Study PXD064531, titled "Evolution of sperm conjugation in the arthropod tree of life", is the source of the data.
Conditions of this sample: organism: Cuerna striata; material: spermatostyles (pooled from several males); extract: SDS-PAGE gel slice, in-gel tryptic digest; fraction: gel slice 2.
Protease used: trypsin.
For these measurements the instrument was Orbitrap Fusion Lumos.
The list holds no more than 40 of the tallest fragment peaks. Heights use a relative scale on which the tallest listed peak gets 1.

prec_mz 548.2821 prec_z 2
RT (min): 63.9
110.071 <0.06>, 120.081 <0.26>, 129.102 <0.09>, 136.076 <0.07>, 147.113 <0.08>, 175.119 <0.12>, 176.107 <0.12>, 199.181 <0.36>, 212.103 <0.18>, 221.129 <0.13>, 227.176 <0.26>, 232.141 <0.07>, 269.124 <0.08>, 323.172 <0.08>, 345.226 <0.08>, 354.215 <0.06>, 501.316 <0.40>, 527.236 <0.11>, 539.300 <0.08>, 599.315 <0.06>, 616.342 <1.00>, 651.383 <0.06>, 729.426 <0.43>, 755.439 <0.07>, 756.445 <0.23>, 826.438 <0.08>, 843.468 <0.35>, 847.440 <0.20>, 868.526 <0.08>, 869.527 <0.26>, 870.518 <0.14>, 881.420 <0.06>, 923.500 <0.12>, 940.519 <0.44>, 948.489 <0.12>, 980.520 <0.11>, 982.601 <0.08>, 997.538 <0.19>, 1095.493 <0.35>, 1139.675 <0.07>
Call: FTEELDITK
Probability correct: 0.90
Mods: none; Elemental formula: C49H78N10O18; Share of listed intensity explained: 12%; Bonds covered: 3 of 8; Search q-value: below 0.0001; Protein match: AAA+ ATPase domain-containing protein (g.36594, A0A1B6F584); Protein positions: 52-60; Measured neutral mass: 1094.550 Da; Order not fixed by the main ion series: E3-T8
Peak annotations: 147.113 y1 | 847.440 y7 | 948.489 y8 | 129.102 y1-H2O | 221.129 a2 | 120.081 imm(F)